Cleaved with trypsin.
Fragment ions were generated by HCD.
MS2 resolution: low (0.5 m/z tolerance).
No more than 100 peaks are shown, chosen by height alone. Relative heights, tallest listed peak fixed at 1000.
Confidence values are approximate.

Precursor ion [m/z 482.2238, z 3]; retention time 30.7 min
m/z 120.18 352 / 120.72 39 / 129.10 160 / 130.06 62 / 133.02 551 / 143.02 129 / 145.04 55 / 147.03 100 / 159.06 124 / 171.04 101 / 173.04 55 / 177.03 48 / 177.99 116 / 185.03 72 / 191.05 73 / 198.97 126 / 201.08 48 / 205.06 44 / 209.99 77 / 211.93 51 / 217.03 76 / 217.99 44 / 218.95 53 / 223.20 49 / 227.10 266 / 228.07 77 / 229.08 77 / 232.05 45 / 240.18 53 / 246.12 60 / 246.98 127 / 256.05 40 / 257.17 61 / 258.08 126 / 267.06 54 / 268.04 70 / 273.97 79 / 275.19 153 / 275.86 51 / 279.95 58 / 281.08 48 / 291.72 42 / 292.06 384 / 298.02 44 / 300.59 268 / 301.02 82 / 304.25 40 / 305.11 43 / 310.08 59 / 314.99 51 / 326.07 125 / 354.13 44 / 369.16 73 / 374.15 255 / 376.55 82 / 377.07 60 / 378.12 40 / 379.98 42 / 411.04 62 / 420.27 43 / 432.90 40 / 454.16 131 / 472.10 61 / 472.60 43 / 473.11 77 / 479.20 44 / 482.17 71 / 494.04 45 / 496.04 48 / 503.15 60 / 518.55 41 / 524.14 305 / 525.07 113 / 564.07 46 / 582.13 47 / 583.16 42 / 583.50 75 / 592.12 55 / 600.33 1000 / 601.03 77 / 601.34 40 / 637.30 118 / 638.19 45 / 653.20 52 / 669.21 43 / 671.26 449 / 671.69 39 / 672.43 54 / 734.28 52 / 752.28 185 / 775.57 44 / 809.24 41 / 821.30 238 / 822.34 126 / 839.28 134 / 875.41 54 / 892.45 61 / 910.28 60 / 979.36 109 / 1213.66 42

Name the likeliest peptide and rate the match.
* [Carbamidomethyl]-ISHELDSASSEVN, 0.85
* something unlisted, 0.15

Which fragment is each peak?
y1 = 133.02 | b4 = 524.14 | b7-H2O = 821.30 | b6 = 752.28 | b7 = 839.28 | a1 = 143.02 | b7-H2O 13C = 822.34 | b2 = 258.08 | b5 = 637.30 | b4 13C = 525.07 | b9-H2O = 979.36 | b1 = 171.04 | b6^2+ = 376.55 | b8 = 910.28 | b6-H2O = 734.28 | b5 13C = 638.19 | y2 = 232.05 | b7^2+ = 420.27